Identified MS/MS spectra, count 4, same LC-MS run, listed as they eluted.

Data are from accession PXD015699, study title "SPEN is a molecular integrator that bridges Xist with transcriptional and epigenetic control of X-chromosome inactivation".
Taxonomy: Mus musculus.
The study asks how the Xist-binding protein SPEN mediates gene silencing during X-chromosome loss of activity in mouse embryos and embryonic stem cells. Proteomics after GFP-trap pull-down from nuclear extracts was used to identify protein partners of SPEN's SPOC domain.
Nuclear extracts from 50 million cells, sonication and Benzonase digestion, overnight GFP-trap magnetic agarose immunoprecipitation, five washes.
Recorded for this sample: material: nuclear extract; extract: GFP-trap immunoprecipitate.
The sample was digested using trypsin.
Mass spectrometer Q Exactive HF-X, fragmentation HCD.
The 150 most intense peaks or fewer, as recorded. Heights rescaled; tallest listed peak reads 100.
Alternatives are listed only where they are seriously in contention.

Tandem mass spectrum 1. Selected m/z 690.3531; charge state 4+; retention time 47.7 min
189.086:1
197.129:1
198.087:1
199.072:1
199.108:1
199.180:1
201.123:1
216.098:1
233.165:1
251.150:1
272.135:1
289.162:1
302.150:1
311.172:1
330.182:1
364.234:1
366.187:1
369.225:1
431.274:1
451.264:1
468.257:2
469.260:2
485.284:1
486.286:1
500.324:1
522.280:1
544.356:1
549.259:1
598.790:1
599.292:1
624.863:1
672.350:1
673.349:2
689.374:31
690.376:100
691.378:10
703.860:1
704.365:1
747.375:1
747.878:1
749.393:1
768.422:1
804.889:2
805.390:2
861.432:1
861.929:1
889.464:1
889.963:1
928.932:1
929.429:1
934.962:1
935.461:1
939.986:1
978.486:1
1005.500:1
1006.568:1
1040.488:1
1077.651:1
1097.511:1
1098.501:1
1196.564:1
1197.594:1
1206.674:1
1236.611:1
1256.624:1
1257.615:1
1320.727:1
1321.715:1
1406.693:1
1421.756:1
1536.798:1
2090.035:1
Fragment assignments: y3 (431.274); y4 (544.356); y8 (1077.651); y9 (1206.674); y10 (1320.727); y11 (1421.756); y12²⁺ (768.422); y14²⁺ (889.464); y15²⁺ (939.986); y16²⁺ (1005.500); b2 (251.150); b3 (364.234); b4 (451.264); b7 (749.393); y18-NH3²⁺ (1097.511); y14²⁺+i (889.963)
Match: LHISPSNMTNQNTNEYLEKIKQR
Posterior probability: 99%

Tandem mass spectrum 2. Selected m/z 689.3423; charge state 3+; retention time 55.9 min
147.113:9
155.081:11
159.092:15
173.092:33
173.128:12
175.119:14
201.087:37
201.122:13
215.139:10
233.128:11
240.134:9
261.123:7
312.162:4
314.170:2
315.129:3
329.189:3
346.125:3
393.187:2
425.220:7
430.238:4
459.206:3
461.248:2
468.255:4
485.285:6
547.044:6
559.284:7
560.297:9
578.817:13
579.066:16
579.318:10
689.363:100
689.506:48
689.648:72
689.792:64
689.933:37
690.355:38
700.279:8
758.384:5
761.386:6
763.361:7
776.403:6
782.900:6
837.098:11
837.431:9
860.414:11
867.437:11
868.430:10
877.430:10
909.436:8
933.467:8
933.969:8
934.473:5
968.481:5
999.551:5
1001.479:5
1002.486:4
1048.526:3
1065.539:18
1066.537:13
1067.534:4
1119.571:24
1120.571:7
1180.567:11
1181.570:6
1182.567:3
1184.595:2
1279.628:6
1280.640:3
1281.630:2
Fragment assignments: y1 (147.113); y3 (425.220); y7 (867.437); y8 (968.481); y9 (1065.539); y10 (1180.567); y11 (1279.628); y16²⁺ (933.467); b2 (201.087); b3 (314.170); b9 (1001.479); y2-NH3 (261.123); a2 (173.092); int. SEE (346.125); int. ELSE (459.206); y16²⁺+i (933.969); y16²⁺+2i (934.473); b9+i (1002.486); y9+i (1066.537); y9+2i (1067.534); y10+i (1181.570); y10+2i (1182.567); y11+i (1280.640)
Match: AELSEEKVDPTSQNLFMK
Posterior probability: 99%

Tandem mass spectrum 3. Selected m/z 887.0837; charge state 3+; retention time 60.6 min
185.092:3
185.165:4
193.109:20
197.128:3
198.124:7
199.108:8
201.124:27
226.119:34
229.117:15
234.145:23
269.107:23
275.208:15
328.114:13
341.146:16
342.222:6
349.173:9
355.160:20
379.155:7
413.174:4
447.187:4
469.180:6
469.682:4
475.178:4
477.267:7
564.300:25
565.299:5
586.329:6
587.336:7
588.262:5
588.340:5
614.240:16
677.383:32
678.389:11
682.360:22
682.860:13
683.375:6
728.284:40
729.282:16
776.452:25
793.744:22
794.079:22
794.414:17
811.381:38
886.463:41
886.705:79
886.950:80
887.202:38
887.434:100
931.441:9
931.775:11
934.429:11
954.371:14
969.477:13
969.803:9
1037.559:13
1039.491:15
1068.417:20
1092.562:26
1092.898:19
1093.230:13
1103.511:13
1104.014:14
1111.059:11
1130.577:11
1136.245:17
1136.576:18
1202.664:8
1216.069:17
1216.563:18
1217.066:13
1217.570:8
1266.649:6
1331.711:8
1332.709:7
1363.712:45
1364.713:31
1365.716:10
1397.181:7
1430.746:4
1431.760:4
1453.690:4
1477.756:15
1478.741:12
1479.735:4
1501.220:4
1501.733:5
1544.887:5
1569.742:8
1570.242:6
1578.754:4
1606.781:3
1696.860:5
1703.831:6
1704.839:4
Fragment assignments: y2 (234.145); y3 (349.173); y4 (477.267); y5 (564.300); y6 (677.383); y7 (776.452); y11 (1266.649); y12 (1363.712); y12²⁺ (682.360); y13 (1477.756); y20²⁺ (1103.511); y22²⁺ (1216.069); b2 (229.117); a2 (201.124); int. PDD (328.114); int. NPE (341.146); int. EPQ (355.160); int. PQEGSD (614.240); y5+i (565.299); y6+i (678.389); y12²⁺+i (682.860); y20²⁺+i (1104.014); y22²⁺+i (1216.563); y22²⁺+2i (1217.066); y22²⁺+3i (1217.570); y12+i (1364.713); y12+2i (1365.716)
Match: VEPQEGSDNPENPDDFLVLSKDSK
Posterior probability: 99%

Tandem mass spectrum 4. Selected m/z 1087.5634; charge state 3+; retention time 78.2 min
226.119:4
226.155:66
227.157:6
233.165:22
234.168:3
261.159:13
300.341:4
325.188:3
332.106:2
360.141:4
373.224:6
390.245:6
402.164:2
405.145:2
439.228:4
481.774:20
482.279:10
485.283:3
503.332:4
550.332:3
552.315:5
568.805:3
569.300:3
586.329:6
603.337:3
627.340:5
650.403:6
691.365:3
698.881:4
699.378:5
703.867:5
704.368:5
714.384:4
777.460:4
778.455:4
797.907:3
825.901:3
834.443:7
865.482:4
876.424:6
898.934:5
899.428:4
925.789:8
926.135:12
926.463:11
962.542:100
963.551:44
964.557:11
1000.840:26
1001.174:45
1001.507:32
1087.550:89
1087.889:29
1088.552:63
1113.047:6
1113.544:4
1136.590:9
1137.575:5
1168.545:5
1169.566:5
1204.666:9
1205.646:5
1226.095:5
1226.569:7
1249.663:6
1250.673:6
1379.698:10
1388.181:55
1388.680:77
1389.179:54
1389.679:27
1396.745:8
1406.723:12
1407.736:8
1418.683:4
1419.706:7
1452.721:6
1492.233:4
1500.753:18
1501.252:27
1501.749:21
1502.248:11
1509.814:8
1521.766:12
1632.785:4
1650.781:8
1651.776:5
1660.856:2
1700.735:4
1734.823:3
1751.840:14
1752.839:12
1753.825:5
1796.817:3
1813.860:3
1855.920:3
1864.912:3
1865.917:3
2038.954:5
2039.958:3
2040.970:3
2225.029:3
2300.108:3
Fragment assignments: y3 (390.245); y4 (503.332); y5 (650.403); y6 (778.455); y7 (865.482); y8 (962.542); y8²⁺ (481.774); y10 (1204.666); y12 (1406.723); y12²⁺ (703.867); y13 (1521.766); y14 (1650.781); y14²⁺ (825.901); y15 (1751.840); y15²⁺ (876.424); y16 (1864.912); y21²⁺ (1226.095); y24²⁺ (1388.181); y26²⁺ (1500.753); y26³⁺ (1000.840); b2 (261.159); b12 (1396.745); b12²⁺ (698.881); b13 (1509.814); y3-NH3 (373.224); y14-H2O (1632.785); y15-NH3 (1734.823); y26-NH3²⁺ (1492.233); a2 (233.165); int. PK (226.155); int. PNL (325.188); int. EDS (332.106); int. TEE (360.141); int. PNLN (439.228); int. PKPNL (550.332); int. PNLNI (552.315); int. PK+i (227.157); a2+i (234.168); y8²⁺+i (482.279); b12²⁺+i (699.378); y12²⁺+i (704.368); y8+i (963.551); y8+2i (964.557); y26³⁺+i (1001.174); y26³⁺+2i (1001.507); y24²⁺+i (1388.680); y24²⁺+2i (1389.179); y24²⁺+3i (1389.679); y12+i (1407.736); y26²⁺+i (1501.252); y26²⁺+2i (1501.749); y26²⁺+3i (1502.248); y14+i (1651.776); y15+i (1752.839); y16+i (1865.917)
Match: IFPKPNLNITEEITEDSDEIPSQFISRK
Posterior probability: 99%